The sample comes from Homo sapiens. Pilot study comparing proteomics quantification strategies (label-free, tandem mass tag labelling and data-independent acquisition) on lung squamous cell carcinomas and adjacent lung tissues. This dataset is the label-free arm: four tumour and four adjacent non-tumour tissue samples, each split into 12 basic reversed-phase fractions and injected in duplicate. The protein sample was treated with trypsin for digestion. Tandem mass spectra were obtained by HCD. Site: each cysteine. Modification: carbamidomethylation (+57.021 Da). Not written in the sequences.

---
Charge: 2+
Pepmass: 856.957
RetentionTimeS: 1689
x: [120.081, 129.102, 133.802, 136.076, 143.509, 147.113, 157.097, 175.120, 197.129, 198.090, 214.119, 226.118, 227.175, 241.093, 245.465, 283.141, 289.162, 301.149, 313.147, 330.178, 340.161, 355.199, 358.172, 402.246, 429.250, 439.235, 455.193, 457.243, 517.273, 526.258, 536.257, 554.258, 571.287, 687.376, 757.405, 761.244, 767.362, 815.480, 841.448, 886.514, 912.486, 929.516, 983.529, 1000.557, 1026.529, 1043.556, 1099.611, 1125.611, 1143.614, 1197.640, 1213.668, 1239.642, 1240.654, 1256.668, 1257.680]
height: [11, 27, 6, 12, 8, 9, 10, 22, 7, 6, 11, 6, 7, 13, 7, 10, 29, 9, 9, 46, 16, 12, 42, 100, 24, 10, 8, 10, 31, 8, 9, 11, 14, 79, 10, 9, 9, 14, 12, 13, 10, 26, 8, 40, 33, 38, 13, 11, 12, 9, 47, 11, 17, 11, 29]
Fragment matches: y_1+ 175.12, y_3+ 289.16, y_4+ 402.25, y_5+ 517.27, y_7+ 687.38, y_9+ 929.52, y_10+ 1043.56, y_12+ 1256.67, b_2+ 157.10, b_3+ 214.12, b_4+ 301.15, b_5+ 358.17, b_6+ 457.24, b_7+ 571.29, b_11+ 1026.53, y_8-NH3+ 841.45, y_9-NH3+ 912.49, y_11-NH3+ 1125.61, y_12-NH3+ 1239.64, b_4-H2O+ 283.14, b_5-H2O+ 340.16, b_6-H2O+ 439.24, b_7-NH3+ 554.26, b_9-NH3+ 767.36, a_2+ 129.10, a_5+ 330.18, y_12-NH3+ isotope 1240.65
Interpretation: VGGSGVNVNAK[+43.0058]GLDLGGR
Reliability: 0.95
Runners-up: none close
Chemical formula: C70H121N25O25
Monoisotopic mass: 1711.8965 Da
Intensity explained: 64%
Cleavages seen: 13 of 17
Organism: Homo sapiens